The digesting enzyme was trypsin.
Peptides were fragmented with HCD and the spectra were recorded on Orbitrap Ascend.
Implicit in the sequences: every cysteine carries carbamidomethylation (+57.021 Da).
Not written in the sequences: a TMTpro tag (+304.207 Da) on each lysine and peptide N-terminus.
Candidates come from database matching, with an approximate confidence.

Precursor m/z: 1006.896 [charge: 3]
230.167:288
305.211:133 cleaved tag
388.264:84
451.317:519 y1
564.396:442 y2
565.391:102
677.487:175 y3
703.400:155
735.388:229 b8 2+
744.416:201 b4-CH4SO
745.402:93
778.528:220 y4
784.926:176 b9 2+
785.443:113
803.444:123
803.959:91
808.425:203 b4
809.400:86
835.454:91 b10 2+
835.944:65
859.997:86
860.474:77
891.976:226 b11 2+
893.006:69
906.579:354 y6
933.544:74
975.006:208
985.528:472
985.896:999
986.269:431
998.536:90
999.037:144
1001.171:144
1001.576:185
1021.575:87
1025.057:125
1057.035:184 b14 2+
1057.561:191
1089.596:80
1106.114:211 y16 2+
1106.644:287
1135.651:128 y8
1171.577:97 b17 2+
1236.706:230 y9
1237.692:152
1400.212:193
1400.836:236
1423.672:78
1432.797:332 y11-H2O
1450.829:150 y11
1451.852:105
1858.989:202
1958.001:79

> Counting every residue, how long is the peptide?
Peptide length = 20 residues.

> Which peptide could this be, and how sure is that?
M[Oxidation]IQDGKGDVTITNDGATILK
Est. probability: 99%

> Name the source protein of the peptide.
T-complex protein 1 subunit delta (CCT4, P50991, Homo sapiens), residues 60 to 79; number of other genes with the same peptide: 1.